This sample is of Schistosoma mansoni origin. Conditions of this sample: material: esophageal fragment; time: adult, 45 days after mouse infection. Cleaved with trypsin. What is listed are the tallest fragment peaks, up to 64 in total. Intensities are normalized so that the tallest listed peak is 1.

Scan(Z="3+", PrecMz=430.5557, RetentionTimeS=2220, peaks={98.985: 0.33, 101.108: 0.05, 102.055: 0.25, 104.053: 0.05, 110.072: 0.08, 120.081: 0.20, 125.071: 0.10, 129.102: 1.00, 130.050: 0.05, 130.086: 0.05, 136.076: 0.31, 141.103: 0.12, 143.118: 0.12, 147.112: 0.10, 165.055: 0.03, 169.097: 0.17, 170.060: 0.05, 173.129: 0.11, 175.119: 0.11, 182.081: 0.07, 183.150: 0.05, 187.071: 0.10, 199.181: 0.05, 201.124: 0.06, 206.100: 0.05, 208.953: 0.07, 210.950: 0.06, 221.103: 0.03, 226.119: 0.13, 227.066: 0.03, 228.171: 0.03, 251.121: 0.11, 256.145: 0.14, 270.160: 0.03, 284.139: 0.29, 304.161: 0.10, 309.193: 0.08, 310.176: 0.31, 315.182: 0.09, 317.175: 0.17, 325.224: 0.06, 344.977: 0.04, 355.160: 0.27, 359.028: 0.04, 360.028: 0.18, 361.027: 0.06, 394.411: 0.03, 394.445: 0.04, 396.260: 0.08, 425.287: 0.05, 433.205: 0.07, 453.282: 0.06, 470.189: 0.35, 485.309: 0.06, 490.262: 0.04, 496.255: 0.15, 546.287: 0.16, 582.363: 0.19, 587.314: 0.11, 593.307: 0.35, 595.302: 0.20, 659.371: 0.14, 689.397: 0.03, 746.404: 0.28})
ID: KVPAGEDPWKY (0.99)
Modified residues: none
Elemental formula: C61H88N14O17
Theoretical neutral mass: 1288.6452 Da
Precursor error: +0.1 ppm
Backbone bonds with an ion: 8 of 10
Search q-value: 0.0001
Residues whose order the peaks leave open: K1-V2, E6-D7
Peaks accounted for: 101.108 (a1), 102.055 (imm E), 136.076 (imm Y), 182.081 (y1), 228.171 (b2), 310.176 (y2), 325.224 (b3), 396.260 (b4), 425.287 (a5), 453.282 (b5), 496.255 (y3), 593.307 (y4)
Apparently also in the isolation window: LSIIEER [z=2] - 175.119 (y1), 201.124 (b2), 304.161 (y2), 433.205 (y3), 546.287 (y4), 659.371 (y5), 746.404 (y6)